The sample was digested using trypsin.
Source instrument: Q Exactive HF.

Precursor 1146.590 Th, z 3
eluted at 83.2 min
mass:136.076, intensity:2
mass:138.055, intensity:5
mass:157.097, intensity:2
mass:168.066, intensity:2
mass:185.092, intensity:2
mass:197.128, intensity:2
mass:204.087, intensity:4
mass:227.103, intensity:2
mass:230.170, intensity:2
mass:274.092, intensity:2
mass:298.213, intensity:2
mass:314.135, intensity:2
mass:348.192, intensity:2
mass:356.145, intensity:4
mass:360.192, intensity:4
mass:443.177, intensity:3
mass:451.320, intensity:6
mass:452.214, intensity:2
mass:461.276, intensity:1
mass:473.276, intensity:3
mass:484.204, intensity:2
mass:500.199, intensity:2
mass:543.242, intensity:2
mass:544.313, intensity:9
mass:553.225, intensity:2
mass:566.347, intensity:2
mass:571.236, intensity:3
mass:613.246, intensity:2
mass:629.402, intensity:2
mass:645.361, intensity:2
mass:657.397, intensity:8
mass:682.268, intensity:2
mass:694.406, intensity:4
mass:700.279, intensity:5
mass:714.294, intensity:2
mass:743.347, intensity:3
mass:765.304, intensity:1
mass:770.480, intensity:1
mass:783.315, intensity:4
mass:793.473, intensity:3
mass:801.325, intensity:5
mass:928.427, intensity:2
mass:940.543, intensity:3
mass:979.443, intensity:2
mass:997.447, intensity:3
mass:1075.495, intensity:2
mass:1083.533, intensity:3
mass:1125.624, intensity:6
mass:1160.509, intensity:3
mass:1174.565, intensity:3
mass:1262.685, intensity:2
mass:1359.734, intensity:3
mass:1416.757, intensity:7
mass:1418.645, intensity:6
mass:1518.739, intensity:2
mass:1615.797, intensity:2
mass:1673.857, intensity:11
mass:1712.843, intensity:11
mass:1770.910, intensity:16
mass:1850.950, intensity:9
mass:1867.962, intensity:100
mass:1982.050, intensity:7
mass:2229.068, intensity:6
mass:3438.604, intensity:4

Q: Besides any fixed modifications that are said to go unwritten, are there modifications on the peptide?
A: Yes: a TMTpro tag on K30.

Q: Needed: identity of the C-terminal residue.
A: Lysine (K).

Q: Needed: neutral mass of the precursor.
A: 3436.748 Da, obtained as 3 × (m/z − 1.00728).

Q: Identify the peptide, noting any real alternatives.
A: SPEEGAETPVYLALLPPGAEGPHGQFVQDK(+304.21)
Confidence: almost certain

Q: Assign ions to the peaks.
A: 136.076 [Y immonium]; 157.097 [a2+]; 185.092 [b2+]; 197.128 [internal PV]; 227.103 [internal PE]; 298.213 [internal LAL]; 314.135 [b3+]; 348.192 [internal YLA]; 356.145 [internal PEE]; 360.192 [internal PVY]; 443.177 [b4+]; 451.320 [y1+]; 452.214 [internal PPGAE]; 461.276 [internal YLAL]; 473.276 [internal PVYL]; 484.204 [internal PEEGA]; 500.199 [b5+]; 543.242 [a6+]; 544.313 [internal PVYLA]; 553.225 [b6-H2O+]; 566.347 [y2+]; 571.236 [b6+]; 613.246 [internal PEEGAE]; 657.397 [internal PVYLAL]; 682.268 [b7-H2O+]; 694.406 [y3+]; 700.279 [b7+]; 783.315 [b8-H2O+]; 793.473 [y4+]; 801.325 [b8+]; 940.543 [y5+]; 979.443 [b10-H2O+]; 997.447 [b10+]; 1125.624 [y7+]; 1160.509 [b11+]; 1262.685 [y8+]; 1359.734 [y9+]; 1416.757 [y10+]; 1673.857 [y13+]; 1770.910 [y14+]; 1850.950 [y15-NH3+]; 1867.962 [y15+]

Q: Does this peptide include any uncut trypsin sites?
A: Missed cleavages: none.